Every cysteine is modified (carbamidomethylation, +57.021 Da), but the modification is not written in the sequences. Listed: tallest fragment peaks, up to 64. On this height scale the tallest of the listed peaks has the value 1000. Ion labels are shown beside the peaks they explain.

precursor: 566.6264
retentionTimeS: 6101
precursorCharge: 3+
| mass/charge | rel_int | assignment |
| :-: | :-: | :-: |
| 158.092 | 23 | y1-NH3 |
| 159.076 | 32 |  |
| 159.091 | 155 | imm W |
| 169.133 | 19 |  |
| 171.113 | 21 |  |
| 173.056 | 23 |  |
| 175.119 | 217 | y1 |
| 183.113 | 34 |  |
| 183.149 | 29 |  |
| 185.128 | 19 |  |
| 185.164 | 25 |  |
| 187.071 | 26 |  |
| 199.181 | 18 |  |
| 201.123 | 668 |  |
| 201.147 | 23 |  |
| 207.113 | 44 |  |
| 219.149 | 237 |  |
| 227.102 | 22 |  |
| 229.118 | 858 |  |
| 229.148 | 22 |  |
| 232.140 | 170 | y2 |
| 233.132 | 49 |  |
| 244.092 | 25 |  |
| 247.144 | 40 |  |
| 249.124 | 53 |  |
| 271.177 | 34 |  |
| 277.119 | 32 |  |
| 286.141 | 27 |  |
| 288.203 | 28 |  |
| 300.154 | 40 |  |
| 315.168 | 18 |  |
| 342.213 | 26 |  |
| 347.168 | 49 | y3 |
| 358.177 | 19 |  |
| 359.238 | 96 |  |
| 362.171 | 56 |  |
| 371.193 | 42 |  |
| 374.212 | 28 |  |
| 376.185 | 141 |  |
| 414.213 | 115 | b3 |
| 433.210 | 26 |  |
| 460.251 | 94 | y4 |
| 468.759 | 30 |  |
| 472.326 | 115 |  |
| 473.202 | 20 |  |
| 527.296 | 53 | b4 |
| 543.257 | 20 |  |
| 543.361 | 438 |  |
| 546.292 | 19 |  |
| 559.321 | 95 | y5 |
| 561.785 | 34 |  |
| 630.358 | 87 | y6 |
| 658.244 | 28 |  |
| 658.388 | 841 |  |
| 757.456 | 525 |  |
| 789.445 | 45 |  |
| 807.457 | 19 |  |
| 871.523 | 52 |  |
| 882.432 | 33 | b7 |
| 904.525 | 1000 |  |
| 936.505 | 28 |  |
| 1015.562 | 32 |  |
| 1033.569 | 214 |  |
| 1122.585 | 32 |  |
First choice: LYHLPEEWAVIDGR (90%)
Formula: C79H116N20O22
Monoisotopic mass: 1696.8573 Da
Mass error: +0.0 ppm
Backbone bonds with an ion: 9 of 13
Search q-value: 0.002
Source protein: Small ribosomal subunit biogenesis GTPase RsgA (rsgA, Q1LK73)
Position in protein: 228-241

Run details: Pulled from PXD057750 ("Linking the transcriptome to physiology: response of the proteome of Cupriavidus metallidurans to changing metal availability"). The sample originates from Cupriavidus metallidurans CH34. Recorded for this sample: medium: Tris-buffered mineral salt medium with sodium gluconate. Protein cleavage by trypsin. Instrument used: Orbitrap Exploris 480. Fragmentation used: HCD.